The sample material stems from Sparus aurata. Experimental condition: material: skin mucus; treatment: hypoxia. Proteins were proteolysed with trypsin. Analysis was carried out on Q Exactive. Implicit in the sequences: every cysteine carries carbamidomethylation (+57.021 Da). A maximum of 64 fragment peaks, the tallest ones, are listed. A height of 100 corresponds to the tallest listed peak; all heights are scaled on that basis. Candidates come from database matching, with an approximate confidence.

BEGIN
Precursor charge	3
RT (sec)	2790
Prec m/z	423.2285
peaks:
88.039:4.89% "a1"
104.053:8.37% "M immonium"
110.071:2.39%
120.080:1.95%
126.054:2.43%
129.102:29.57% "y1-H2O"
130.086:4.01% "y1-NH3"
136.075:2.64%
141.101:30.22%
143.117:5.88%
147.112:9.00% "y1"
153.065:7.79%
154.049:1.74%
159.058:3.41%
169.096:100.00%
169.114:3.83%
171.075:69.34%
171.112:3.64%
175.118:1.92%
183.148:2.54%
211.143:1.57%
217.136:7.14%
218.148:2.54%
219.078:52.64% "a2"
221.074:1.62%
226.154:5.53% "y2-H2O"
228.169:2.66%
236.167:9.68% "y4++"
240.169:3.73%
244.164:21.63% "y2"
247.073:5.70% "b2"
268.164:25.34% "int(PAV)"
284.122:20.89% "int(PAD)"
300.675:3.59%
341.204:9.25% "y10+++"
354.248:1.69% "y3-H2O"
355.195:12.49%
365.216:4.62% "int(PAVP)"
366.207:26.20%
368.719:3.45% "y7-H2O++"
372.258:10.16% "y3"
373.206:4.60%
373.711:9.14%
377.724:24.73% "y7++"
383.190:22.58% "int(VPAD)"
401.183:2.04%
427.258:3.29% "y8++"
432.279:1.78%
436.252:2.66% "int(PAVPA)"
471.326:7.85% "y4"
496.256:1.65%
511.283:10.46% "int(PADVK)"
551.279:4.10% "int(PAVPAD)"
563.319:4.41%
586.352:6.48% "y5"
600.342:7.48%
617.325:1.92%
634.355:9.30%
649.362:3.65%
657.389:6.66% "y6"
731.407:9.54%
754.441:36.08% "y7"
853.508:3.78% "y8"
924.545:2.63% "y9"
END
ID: DMPAVPADVKPK
Certainty: almost certain, 99%
Mods: none | Chemical formula: C56H94N14O17S | Precursor mass error: -0.4 ppm | Cleavages seen: 10 of 11 | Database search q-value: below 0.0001 | Source protein: Calpastatin (cast, A0A671UB59) | Protein's organism: Sparus aurata | Stretches of unproven order: D1-M2